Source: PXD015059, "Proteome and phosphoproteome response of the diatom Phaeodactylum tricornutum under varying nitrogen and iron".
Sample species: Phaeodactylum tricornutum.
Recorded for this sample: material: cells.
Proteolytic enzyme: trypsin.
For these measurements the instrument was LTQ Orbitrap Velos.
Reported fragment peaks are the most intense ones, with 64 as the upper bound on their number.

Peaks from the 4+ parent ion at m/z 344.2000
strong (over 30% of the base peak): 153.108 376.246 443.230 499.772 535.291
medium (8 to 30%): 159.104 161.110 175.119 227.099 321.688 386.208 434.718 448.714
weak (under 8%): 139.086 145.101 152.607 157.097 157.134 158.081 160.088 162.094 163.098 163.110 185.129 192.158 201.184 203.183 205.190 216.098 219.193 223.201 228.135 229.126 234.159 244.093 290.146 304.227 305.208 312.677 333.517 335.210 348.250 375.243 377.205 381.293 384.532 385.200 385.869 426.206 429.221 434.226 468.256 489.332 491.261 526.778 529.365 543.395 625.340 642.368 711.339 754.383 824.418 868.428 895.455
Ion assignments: y1 at 175.12 | internal NE-CO at 216.10 | internal LN at 228.14 | internal NE at 244.09 | y2 at 290.15 | y5^2+ at 321.69 | y8^3+ at 333.52 | b1 at 376.25 | y6-H2O^2+ at 377.21 | y6^2+ at 386.21 | y3-NH3 at 429.22 | y7-H2O^2+ at 434.23 | y7-NH3^2+ at 434.72 | y7^2+ at 443.23 | internal PVRD at 468.26 | b2 at 489.33 | y8-NH3^2+ at 491.26 | y8^2+ at 499.77 | y5-NH3 at 625.34 | y5 at 642.37 | y6-NH3 at 754.38 | y7-NH3 at 868.43
Best candidate: [+304.2054]-ALNEPVRDR
Estimated confidence: confident
Also possible: nothing close
PTMs: an iTRAQ 8-plex tag on the N-terminus
Elemental formula: C51[13C]7H100N19[15N]O18
Matched intensity: 46%
Backbone bonds with an ion: 6 of 8
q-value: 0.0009
Protein match: 60S ribosomal protein L12 (PTTT1_LOCUS18237, A0A8J9TB18)
Protein positions: 83-91
Measured neutral mass: 1372.771 Da
Residues whose order the peaks leave open: P5-R7